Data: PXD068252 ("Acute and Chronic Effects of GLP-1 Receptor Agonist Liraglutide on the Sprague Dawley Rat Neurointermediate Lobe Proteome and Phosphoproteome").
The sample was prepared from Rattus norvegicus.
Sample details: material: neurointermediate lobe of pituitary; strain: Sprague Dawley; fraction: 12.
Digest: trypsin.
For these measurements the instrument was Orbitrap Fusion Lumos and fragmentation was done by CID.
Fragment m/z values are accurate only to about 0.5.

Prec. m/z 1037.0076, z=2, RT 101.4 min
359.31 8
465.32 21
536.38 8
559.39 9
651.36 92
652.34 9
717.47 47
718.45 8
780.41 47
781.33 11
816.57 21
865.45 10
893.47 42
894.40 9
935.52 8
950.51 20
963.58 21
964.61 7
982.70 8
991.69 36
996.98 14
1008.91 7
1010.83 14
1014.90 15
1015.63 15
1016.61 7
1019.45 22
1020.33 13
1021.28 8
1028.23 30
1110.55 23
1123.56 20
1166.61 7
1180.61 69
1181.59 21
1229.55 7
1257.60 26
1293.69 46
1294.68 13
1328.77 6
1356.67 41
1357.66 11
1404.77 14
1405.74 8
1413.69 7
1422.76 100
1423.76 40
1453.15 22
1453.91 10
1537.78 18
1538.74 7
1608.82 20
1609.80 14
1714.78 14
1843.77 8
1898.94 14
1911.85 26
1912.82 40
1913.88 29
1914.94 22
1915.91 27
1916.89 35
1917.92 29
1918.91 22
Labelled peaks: 1422.76 (y13) | 651.36 (b3) | 1180.61 (y11) | 717.47 (y7) | 780.41 (b4) | 1293.69 (y12) | 893.47 (b5) | 1356.67 (b9) | 1423.76 (y13 M+1) | 1028.23 (precursor-18^2+) | 1257.60 (b8) | 1110.55 (b7) | 963.58 (y9) | 465.32 (b1) | 1181.59 (y11 M+1) | 816.57 (y8) | 950.51 (b6) | 1123.56 (y10) | 1608.82 (y15) | 1537.78 (y14) | 1898.94 (b15) | 1714.78 (b13) | 1404.77 (y13-18) | 1609.80 (y15 M+1) | 1294.68 (y12 M+1) | 781.33 (b4 M+1) | 1357.66 (b9 M+1) | 865.45 (a5) | 894.40 (b5 M+1) | 652.34 (b3 M+1) | 559.39 (y5) | 718.45 (y7 M+1) | 536.38 (b2) | 359.31 (y3) | 964.61 (y9 M+1) | 1538.74 (y14 M+1) | 1413.69 (b10) | 1229.55 (a8) | 1328.77 (a9)
Candidate: (tmtpro)-C(cam)ADELGC(cam)FVGTAEALR - 99%
Formula: C81[13C]7H142N22[15N]2O29S2; Calculated monoisotopic mass: 2071.9992 Da; Precursor mass error: +0.7 ppm; Explained intensity: 68%; Protein match: Oxytocin-neurophysin 1 (Oxt, P01179); Residues: 59-74; Observed mass: 2072.001 Da; Specificity: one end was not made by the enzyme